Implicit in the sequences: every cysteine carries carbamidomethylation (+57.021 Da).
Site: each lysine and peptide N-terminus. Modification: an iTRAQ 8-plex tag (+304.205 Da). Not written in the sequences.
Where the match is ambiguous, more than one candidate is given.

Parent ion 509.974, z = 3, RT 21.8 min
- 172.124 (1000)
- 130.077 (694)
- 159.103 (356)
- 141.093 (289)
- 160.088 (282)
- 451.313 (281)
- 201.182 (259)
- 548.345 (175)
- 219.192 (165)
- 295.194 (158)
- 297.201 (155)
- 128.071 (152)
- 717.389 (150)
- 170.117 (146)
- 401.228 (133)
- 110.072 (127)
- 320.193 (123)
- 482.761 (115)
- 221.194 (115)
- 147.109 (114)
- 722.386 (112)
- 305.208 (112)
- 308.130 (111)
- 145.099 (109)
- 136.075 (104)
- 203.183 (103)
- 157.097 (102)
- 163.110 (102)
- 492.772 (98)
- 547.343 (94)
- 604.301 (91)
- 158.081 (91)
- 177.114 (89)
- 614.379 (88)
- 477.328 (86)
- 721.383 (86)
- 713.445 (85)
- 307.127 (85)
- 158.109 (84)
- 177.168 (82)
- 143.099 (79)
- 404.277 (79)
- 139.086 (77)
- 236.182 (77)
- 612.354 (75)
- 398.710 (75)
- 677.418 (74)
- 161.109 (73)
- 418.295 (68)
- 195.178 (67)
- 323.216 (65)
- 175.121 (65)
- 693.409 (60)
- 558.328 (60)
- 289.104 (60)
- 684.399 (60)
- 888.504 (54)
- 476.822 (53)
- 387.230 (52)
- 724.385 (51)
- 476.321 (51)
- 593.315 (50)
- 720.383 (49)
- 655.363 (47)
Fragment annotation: y1 = 451.313 | b4++ = 401.228 | b5++ = 482.761 | b2-NH3 = 558.328 | Y immonium = 136.075
Interpretation: RNPEYIK (probable)
Mods: only the fixed ones | Monoisotopic mass: 1526.9030 Da | Explained intensity: 8% | Bond coverage: 3 of 6 | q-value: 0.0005 | Source protein: Hrp65 protein (C7M84_020310, A0A423SCI3) | Organism: Penaeus vannamei | Observed mass: 1526.900 Da | Stretches of unproven order: R1-E4

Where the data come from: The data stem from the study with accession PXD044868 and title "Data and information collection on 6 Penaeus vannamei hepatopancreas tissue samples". The biological material was derived from Penaeus vannamei. Enzyme: trypsin. Analysis was carried out on Q Exactive HF.